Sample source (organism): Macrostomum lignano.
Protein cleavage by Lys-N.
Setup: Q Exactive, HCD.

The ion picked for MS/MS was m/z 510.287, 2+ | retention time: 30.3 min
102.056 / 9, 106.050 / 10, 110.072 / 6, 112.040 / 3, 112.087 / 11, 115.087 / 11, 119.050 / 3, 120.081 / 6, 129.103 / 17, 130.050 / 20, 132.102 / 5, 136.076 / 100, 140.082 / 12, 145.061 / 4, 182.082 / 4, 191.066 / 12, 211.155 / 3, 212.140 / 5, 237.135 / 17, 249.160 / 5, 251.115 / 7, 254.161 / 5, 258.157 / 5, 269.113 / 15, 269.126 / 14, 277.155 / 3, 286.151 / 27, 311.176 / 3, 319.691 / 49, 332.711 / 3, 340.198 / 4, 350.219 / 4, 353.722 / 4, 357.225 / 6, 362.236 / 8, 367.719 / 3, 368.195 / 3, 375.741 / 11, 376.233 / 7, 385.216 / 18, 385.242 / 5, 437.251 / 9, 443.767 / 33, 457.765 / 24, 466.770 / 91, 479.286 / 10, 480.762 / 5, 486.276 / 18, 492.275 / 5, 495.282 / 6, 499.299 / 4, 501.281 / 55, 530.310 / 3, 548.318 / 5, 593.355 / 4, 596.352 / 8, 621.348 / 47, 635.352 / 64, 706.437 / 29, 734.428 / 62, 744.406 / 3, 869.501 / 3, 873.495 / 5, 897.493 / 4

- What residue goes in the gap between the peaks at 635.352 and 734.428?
  Spacing 99.076 -> valine (V), residue mass 99.068.

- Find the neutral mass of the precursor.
  By the relation M = (m/z − 1.00728) × 2, M is 1018.559 Da.

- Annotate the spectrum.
  106.050: y1
269.113: y2
635.352: y5
734.428: y6
130.050: b1
286.151: b2
385.216: b3
319.691: b5(2+)
376.233: b6(2+)
457.765: b7(2+)
873.495: y7-NH3
437.251: y7-NH3(2+)
269.126: b2-NH3
368.195: b3-NH3
621.348: b5-NH3
311.176: b5-NH3(2+)
897.493: b7-NH3
102.056: a1
258.157: a2
357.225: a3
501.281: prec-H2O(2+)
249.160: int(IY-CO)
254.161: int(PR)
277.155: int(IY)
530.310: int(PRIY)
112.087: imm R-NH3
136.076: imm Y

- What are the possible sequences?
  1. [Acetyl]-SRVPRIYS - very strong

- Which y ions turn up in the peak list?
  y1, y2, y5 and y6.